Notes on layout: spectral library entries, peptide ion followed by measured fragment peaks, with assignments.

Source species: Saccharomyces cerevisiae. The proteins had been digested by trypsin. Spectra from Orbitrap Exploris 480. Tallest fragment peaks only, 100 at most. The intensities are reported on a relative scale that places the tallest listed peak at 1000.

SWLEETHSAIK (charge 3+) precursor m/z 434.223
110.071 166 "H immonium";
115.051 252;
120.082 214;
129.102 398 "y1-H2O";
130.086 308 "y1-NH3";
132.081 603;
136.076 293;
139.796 100;
143.118 226;
147.113 492 "y1";
147.964 93;
159.092 132 "W immonium";
170.061 117;
187.087 652;
210.951 116;
213.024 97;
213.146 124;
213.166 309;
215.140 444 "internal-LE-CO";
217.128 126;
218.129 168;
243.135 285 "internal-LE";
246.123 1000 "a2";
274.119 483 "b2";
302.351 206;
337.483 106;
384.208 125 "y7-H2O++";
416.040 117;
418.267 179 "y4";
448.728 347 "y8-H2O++";
508.218 127;
555.318 132;
637.254 139;
639.331 133;
656.373 260 "y6";
696.421 177;
768.376 123;
785.416 370 "y7";
914.464 255 "y8";
1062.814 129;
1278.320 108
How sure: 98%